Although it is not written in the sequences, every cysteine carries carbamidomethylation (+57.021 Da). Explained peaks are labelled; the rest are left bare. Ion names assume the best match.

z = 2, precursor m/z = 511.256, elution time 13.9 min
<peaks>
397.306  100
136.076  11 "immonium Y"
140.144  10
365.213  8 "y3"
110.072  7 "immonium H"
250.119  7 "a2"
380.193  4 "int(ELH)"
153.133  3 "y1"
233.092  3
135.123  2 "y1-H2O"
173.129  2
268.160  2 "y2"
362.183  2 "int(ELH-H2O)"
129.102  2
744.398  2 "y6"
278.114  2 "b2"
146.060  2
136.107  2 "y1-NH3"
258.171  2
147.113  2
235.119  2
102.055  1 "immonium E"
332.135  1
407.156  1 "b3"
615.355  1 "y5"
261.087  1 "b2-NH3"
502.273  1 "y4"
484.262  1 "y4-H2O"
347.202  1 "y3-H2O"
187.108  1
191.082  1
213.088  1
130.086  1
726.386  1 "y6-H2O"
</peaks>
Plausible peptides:
1. NYELHPDK[Label:13C(6)] [99%]
Modifications: a heavy SILAC label on K8; Backbone bonds with an ion: 6 of 7; Observed mass: 1020.497 Da

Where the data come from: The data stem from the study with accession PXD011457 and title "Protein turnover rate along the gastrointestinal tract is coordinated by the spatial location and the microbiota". Organism: Mus musculus. The sample: treatment: germ-free. Protease for the digest: trypsin. Fragmentation method: HCD.